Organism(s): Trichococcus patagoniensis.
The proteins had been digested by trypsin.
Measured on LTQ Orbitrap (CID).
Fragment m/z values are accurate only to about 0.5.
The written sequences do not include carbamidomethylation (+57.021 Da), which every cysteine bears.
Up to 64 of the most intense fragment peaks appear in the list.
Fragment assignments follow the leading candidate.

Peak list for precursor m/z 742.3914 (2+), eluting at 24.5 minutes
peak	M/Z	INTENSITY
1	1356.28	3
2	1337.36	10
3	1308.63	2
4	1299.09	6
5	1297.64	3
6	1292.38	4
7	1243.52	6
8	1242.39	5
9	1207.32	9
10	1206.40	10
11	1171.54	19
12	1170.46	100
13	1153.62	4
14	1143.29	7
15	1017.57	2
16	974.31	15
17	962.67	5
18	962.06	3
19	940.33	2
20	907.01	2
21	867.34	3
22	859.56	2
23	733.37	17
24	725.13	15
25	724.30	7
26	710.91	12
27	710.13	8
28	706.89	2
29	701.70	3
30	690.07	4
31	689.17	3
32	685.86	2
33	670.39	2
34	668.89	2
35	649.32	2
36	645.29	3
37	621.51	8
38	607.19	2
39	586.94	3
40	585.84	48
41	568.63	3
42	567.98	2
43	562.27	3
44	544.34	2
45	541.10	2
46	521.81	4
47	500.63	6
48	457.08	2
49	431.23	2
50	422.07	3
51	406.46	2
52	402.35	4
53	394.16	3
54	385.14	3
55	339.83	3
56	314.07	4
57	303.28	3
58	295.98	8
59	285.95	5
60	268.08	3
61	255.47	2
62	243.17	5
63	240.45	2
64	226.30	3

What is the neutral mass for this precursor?
1482.768 Da [(m/z − 1.00728) × 2].

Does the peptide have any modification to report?
No.

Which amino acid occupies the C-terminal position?
Residue: lysine (K).

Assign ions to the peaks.
y11 = 1170.46, y11²⁺ = 585.84, y11 isotope = 1171.54, prec-H2O²⁺ = 733.37, y9 = 974.31, b14 = 1337.36, y12²⁺ = 621.51, b4-H2O = 295.98, b4 = 314.07, y6 = 645.29, b5-NH3 = 394.16, y14²⁺ = 706.89, b10 = 940.33, b7-H2O = 607.19, y5 = 544.34, y4 = 431.23

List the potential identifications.
ANGAPVDDVTIQGVK
P(correct): 0.99
Next best: none

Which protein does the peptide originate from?
PTS system IID component (Man family) (C8U37_10883, A0A2T5IL09), residues 92 to 106.

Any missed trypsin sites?
It has none.